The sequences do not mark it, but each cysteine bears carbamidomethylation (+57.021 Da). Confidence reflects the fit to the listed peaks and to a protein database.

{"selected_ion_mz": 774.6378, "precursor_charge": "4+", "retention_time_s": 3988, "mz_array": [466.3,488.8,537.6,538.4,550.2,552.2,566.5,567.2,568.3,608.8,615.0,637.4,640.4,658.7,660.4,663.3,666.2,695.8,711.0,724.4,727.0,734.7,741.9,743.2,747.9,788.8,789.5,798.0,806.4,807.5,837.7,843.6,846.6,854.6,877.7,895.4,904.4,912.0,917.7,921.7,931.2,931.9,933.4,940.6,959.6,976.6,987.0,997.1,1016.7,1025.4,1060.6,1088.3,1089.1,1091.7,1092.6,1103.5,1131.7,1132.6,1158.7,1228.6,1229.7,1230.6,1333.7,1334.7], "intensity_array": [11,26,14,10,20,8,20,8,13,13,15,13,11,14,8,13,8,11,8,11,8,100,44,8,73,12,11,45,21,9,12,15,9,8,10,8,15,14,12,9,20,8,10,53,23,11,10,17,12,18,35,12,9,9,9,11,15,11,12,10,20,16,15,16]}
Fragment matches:
y4	466.3
b9-H2O or y5-NH3	550.2
b9	568.3
b17++	608.8
b18++	637.4
y6-H2O	663.3
y14++	798.0
y15++	854.6
b14	933.4
y17++	940.6
y9	976.6
b24++	987.0
y18++	997.1
b25++	1060.6
b16	1103.5
b27++	1158.7
Interpretation: GGGGPGGGAPGGPGLGLGS(fo)LGEERFPVVNTAYGR
Match confidence: low

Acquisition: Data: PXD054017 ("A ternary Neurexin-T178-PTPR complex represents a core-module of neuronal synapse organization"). Species in the dataset: Mus musculus and Rattus norvegicus. Proteins were digested with trypsin. Low-resolution MS/MS; allow 0.5 m/z on fragment masses.